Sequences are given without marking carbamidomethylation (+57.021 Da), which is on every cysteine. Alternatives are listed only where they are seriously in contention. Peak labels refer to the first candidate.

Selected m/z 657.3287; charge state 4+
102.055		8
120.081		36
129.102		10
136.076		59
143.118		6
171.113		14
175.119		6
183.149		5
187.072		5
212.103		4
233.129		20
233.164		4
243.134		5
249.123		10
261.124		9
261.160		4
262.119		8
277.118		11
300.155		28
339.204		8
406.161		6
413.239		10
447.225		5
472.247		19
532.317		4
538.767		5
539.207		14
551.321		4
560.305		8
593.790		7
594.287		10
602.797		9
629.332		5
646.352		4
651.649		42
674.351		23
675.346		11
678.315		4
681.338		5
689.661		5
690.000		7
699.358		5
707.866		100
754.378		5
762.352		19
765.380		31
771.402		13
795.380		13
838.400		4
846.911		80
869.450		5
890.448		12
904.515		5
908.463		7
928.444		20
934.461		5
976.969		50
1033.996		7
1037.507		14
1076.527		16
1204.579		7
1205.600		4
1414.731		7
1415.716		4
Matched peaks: 175.119 -> y(1)+, 762.352 -> y(6)+, 890.448 -> y(7)+, 1076.527 -> y(8)+, 538.767 -> y(8)++, 1204.579 -> y(9)+, 602.797 -> y(9)++, 1414.731 -> y(11)+, 707.866 -> y(11)++, 472.247 -> y(11)+++, 765.380 -> y(12)++, 846.911 -> y(13)++, 928.444 -> y(14)++, 976.969 -> y(15)++, 651.649 -> y(15)+++, 1033.996 -> y(16)++, 689.661 -> y(16)+++, 838.400 -> y(20)+++, 171.113 -> b(2)+, 300.155 -> b(3)+, 413.239 -> b(4)+, 560.305 -> b(5)+, 674.351 -> b(6)+, 771.402 -> b(7)+, 934.461 -> b(8)+, 593.790 -> y(9)-H2O++, 594.287 -> y(9)-NH3++, 699.358 -> y(11)-NH3++, 754.378 -> b(7)-NH3+, 143.118 -> a(2)+, 532.317 -> a(5)+, 646.352 -> a(6)+, 187.072 -> internal-GE, 212.103 -> internal-NP, 233.129 -> internal-PY-CO, 233.164 -> internal-LF-CO, 243.134 -> internal-EL, 249.123 -> internal-FE-CO, 261.124 -> internal-PY, 261.160 -> internal-LF, 262.119 -> internal-FN, 277.118 -> internal-FE, 339.204 -> internal-PLQ, 447.225 -> internal-GELF, 102.055 -> imm. E, 120.081 -> imm. F, 136.076 -> imm. Y, 690.000 -> y(16)+++ 13C
Rank 1: LGELFNPYYDPLQWKSSHFER
Estimated confidence: 99%
Competing matches: -
Calculated monoisotopic mass: 2625.2652 Da
Precursor mass error: +7.8 ppm
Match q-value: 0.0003
From protein: Secretogranin-1 (CHGB, P05060)
Position in protein: 518-538
Organism: Homo sapiens
Neutral mass: 2625.286 Da
Residues whose order the peaks leave open: P11-L12, S16-E20

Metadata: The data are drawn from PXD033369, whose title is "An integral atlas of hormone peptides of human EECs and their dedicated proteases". Organism: Homo sapiens. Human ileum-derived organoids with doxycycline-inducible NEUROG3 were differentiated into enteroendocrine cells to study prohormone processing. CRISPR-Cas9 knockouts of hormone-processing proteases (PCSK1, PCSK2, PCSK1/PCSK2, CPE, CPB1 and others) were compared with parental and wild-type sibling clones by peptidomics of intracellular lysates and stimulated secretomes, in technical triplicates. Enzymatic digestion was performed using trypsin. The instrument used was Orbitrap Exploris 480.